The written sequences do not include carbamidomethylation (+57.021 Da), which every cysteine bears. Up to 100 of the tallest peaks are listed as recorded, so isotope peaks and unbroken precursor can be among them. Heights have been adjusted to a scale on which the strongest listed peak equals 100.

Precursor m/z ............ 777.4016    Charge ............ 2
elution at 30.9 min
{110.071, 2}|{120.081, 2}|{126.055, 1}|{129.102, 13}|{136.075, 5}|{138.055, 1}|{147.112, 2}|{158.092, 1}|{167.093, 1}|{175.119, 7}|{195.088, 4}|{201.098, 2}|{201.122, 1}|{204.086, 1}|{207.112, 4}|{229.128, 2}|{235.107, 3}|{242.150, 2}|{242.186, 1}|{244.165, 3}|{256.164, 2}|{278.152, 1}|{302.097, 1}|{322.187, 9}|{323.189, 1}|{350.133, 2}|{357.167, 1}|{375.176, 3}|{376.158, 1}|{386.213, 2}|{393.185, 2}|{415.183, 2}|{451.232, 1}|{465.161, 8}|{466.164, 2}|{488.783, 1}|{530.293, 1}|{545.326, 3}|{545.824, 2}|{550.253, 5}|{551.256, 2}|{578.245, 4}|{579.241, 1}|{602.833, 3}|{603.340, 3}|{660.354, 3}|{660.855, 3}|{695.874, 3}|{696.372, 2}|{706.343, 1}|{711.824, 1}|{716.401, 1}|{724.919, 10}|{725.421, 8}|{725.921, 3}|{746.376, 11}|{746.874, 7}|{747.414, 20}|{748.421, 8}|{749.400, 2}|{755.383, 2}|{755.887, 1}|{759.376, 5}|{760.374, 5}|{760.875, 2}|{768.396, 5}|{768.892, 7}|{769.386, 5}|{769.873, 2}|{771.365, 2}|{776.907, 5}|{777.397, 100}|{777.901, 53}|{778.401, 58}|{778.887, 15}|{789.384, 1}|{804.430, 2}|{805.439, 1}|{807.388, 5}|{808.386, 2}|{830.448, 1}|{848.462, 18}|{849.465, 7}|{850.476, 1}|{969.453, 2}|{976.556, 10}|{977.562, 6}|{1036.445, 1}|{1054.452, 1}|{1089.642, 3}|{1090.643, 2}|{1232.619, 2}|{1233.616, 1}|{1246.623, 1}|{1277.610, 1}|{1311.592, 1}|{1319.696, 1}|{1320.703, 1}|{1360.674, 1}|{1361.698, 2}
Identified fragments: 120.081 is Imm-F, 136.075 is Imm-Y, 158.092 is y1-NH3, 175.119 is y1, 207.112 is a2, 235.107 is b2, 242.186 is internal LK, 302.097 is internal ADD, 322.187 is y2, 323.189 is y2 isotope, 350.133 is b3, 415.183 is internal ADDL, 451.232 is y3, 465.161 is b4, 466.164 is b4 isotope, 488.783 is y8^2+, 545.326 is y9^2+, 545.824 is y9^2+ isotope, 550.253 is a5, 551.256 is a5 isotope, 578.245 is b5, 602.833 is y10^2+, 603.340 is y10^2+ isotope, 660.354 is y11^2+, 660.855 is y11^2+ isotope, 695.874 is y12^2+, 696.372 is y12^2+ isotope, 706.343 is b6, 747.414 is y6, 748.421 is y6 isotope, 768.396 is precursor-H2O^2+, 768.892 is precursor-NH3^2+, 777.397 is precursor^2+, 777.901 is precursor^2+ isotope, 778.401 is precursor^2+ 2nd isotope, 789.384 is b7-H2O, 807.388 is b7, 808.386 is b7 isotope, 830.448 is y7-H2O, 848.462 is y7, 849.465 is y7 isotope, 976.556 is y8, 977.562 is y8 isotope, 1089.642 is y9, 1090.643 is y9 isotope, 1232.619 is b11, 1233.616 is b11 isotope, 1319.696 is y11, 1320.703 is y11 isotope
Peptide: YADDLKTPAKEFR (secure, 99%)
Matched intensity: 73% | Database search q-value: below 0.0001 | Protein: Protein disulfide-isomerase (100121753, A0A7M7G6G1) | Precursor neutral mass: 1552.789 Da | Order taken from the database: P8-K10

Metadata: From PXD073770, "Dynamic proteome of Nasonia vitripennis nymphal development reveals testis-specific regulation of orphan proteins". Sample species: Nasonia vitripennis. For digestion, trypsin was used. Mass spectrometer: Q Exactive HF.